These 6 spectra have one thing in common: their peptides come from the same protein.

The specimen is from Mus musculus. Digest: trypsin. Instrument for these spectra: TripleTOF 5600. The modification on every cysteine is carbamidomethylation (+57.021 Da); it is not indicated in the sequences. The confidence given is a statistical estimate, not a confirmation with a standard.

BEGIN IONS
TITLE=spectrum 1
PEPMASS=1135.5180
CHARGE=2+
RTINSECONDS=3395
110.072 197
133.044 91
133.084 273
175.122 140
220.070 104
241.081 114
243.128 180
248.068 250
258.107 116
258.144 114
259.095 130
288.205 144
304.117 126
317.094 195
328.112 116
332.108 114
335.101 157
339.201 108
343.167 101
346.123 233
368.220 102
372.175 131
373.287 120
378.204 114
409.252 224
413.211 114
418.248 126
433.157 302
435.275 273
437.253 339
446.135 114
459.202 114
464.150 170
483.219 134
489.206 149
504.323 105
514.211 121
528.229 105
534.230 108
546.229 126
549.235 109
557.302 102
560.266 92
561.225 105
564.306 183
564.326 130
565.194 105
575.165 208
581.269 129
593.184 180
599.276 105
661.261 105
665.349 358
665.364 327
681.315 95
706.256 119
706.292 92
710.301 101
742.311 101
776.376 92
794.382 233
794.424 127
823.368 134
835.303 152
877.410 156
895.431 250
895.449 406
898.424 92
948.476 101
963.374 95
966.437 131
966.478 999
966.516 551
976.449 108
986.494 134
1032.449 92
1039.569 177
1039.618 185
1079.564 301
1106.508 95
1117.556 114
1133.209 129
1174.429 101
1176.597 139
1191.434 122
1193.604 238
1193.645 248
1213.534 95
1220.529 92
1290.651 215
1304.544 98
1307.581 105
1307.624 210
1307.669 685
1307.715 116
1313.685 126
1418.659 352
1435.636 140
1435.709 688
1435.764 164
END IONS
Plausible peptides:
- CSSEELEQNNIATETEFLR, 0.99
Peak annotations: y1 (175.122); y2 (288.205); y3 (435.275); y4 (564.306); y5 (665.364); y7 (895.449); y8 (966.478); y9 (1079.564); y10 (1193.604); y11 (1307.669); y12 (1435.709); b2 (248.068); b3 (335.101); b4 (464.150); b5 (593.184); b7 (835.303); b8 (963.374); b11 (1304.544); y3-NH3 (418.248); y8-H2O (948.476); y10-NH3 (1176.597); y11-NH3 (1290.651); y15-NH3^2+ (895.431); b3-H2O (317.094); b4-H2O (446.135); b5-H2O (575.165); b10-NH3 (1174.429); a1 (133.044); a5 (565.194); internal-SEE-H2O (328.112); internal-SEE (346.123); internal-EEL (372.175); internal-NNIA (413.211); internal-SSEE (433.157)

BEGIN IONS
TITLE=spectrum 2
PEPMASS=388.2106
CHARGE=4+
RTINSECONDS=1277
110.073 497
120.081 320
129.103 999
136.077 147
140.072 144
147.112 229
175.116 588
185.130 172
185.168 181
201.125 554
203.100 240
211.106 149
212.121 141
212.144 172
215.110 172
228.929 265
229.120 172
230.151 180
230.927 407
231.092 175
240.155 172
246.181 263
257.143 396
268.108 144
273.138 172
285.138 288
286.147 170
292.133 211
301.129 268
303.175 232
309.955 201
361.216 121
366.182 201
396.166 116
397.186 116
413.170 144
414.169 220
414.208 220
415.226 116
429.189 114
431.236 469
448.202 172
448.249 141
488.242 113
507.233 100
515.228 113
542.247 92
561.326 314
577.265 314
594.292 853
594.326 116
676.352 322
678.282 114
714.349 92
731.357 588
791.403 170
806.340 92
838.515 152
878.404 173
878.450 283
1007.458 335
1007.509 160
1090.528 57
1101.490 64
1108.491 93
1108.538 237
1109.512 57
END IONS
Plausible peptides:
- VITKTEFHYQQR, 0.99
Peak annotations: y1 (175.116); y2 (303.175); y3 (431.236); y4 (594.292); y5 (731.357); y5^2+ (366.182); y7 (1007.458); y8 (1108.538); y2-NH3 (286.147); y3-NH3 (414.208); y4-NH3 (577.265); a2 (185.168); internal-HYQ (429.189); Imm-H (110.073); Imm-F (120.081); Imm-Y (136.077)

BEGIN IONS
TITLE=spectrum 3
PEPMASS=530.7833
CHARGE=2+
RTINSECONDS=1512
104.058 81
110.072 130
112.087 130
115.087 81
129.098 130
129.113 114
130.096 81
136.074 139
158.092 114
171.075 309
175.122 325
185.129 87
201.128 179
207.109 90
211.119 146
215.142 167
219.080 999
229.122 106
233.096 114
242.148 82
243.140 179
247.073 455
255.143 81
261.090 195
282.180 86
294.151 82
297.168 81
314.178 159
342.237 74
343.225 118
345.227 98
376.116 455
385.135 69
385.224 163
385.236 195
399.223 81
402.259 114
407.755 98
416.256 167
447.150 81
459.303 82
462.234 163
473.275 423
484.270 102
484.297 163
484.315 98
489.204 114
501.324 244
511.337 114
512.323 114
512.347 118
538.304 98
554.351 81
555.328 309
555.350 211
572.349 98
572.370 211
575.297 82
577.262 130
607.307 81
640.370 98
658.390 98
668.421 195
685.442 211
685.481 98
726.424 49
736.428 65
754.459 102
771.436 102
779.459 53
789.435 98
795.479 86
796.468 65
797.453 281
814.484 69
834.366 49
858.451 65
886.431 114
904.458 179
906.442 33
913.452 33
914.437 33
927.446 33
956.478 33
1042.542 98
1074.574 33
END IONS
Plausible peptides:
- DMELAVARR, 0.99
Peak annotations: y1 (175.122); y3 (402.259); y4 (501.324); y5 (572.370); y6 (685.442); y6^2+ (343.225); y7 (814.484); y7^2+ (407.755); y8^2+ (473.275); b2 (247.073); b3 (376.116); b4 (489.204); b8 (886.431); y1-NH3 (158.092); y3-NH3 (385.236); y4-NH3 (484.297); y5-NH3 (555.328); y6-NH3 (668.421); y7-H2O (796.468); y7-NH3 (797.453); a2 (219.080); a8 (858.451); internal-LA (185.129); internal-ME-CO (233.096); internal-AVA (242.148); internal-ME (261.090); Imm-R-NH3 (112.087); Imm-R (129.113)

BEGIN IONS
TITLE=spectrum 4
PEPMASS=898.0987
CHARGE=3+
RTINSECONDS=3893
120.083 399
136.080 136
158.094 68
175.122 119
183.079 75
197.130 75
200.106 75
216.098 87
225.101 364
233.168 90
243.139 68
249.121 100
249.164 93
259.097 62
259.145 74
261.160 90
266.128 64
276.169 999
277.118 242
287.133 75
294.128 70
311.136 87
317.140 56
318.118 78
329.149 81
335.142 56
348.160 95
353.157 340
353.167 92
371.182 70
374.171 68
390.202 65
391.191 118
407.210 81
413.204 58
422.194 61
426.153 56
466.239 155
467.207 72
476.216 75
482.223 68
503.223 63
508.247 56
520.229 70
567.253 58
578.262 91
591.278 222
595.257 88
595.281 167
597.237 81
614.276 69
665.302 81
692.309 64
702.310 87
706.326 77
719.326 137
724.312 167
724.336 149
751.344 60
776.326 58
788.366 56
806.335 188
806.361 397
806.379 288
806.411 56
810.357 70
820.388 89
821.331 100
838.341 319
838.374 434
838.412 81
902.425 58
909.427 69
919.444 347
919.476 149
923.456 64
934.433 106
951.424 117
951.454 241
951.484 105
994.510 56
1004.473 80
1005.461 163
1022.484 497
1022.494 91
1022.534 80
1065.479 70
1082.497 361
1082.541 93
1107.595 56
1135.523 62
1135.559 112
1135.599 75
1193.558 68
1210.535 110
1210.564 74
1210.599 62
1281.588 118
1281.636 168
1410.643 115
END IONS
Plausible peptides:
- SHQLEENIALFEAQYLSQAEDTR, 0.99
Peak annotations: y1 (175.122); y2 (276.169); y3 (391.191); y4 (520.229); y5 (591.278); y6 (719.326); y7 (806.361); y8 (919.444); y9 (1082.497); y10 (1210.564); y11 (1281.588); y12 (1410.643); b2 (225.101); b3 (353.157); b4 (466.239); b5 (595.281); b6 (724.336); b7 (838.374); b8 (951.454); b9 (1022.494); b10 (1135.559); y1-NH3 (158.094); y2-NH3 (259.145); y3-NH3 (374.171); y5-H2O^2+ (287.133); y6-NH3 (702.310); y7-H2O (788.366); y8-NH3 (902.425); y9-NH3 (1065.479); y10-NH3 (1193.558); b3-H2O (335.142); b5-NH3 (578.262); b6-H2O (706.326); b7-NH3 (821.331); b8-NH3 (934.433); b9-H2O (1004.473); b9-NH3 (1005.461); a8 (923.456); internal-SQ (216.098); internal-FE-CO (249.121); internal-LF (261.160); internal-FE (277.118); internal-LFE (390.202); internal-HQLE (508.247); Imm-F (120.083)

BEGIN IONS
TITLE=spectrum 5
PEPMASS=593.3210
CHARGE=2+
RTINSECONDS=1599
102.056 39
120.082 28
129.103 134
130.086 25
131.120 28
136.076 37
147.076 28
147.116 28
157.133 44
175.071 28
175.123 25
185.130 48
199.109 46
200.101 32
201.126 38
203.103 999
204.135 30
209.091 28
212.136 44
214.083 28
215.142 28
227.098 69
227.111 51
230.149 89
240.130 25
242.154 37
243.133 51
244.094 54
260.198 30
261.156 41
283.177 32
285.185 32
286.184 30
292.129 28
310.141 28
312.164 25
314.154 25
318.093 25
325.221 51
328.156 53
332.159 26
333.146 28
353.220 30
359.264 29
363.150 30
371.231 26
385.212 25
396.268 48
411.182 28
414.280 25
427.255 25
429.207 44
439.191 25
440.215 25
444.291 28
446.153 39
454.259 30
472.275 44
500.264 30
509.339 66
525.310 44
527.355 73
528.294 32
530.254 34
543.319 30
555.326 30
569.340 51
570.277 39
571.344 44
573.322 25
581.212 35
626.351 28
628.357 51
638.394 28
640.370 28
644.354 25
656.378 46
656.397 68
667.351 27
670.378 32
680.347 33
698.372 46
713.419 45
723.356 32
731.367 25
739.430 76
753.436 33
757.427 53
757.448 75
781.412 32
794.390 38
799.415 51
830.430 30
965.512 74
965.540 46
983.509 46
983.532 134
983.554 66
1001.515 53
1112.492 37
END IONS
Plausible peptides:
- IATKLETPEPS, 0.99
Peak annotations: y2 (203.103); y5 (530.254); y9 (1001.515); b2 (185.130); b5 (527.355); b6 (656.397); b7 (757.448); b9 (983.532); y4-H2O (411.182); y9-H2O (983.509); b5-H2O (509.339); b6-H2O (638.394); b7-H2O (739.430); b9-H2O (965.540); a2 (157.133); internal-KLE-H2O (353.220); internal-KLE (371.231); internal-TKLE (472.275); Imm-E (102.056)

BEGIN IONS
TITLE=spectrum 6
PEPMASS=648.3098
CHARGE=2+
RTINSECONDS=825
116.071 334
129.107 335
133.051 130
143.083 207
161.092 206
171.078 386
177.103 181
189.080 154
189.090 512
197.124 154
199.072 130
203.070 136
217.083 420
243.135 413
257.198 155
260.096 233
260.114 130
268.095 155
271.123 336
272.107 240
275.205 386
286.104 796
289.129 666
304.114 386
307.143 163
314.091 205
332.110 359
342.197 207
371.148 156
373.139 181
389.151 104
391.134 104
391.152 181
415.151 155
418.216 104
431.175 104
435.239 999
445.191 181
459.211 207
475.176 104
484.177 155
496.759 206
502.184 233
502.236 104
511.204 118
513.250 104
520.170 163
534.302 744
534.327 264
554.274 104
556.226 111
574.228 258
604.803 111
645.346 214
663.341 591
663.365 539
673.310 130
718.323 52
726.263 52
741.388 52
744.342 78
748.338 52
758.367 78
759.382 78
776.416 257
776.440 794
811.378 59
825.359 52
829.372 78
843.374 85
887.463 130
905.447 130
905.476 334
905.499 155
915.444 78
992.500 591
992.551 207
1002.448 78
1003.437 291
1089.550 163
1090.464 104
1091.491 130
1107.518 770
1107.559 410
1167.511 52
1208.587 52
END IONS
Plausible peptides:
- STDSEIEVCKK, 0.99
Peak annotations: y2 (275.205); y3 (435.239); y4 (534.302); y5 (663.341); y6 (776.440); y7 (905.476); y8 (992.500); y8^2+ (496.759); y9 (1107.518); y9^2+ (554.274); y10 (1208.587); y10^2+ (604.803); b2 (189.090); b3 (304.114); b4 (391.152); y2-H2O (257.198); y3-NH3 (418.216); y5-H2O (645.346); y7-H2O (887.463); b2-H2O (171.078); b3-H2O (286.104); b4-H2O (373.139); b5-H2O (502.184); b8-H2O (843.374); a2 (161.092); internal-TD-H2O (199.072); internal-TD (217.083); internal-EI (243.135); internal-DSE (332.110); internal-EVC (389.151); internal-DSEI (445.191); internal-SEIE (459.211); internal-IEVC (502.236)

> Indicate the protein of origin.
Coiled-coil domain-containing protein 40 (Ccdc40, Q8BI79).

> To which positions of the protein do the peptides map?
SHQLEENIALFEAQYLSQAEDTR (500-522), STDSEIEVCKK (579-589), CSSEELEQNNIATETEFLR (902-920), DMELAVARR (1010-1018), VITKTEFHYQQR (1035-1046), IATKLETPEPS (1182-1192).

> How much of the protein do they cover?
7% (85 of 1192 residues).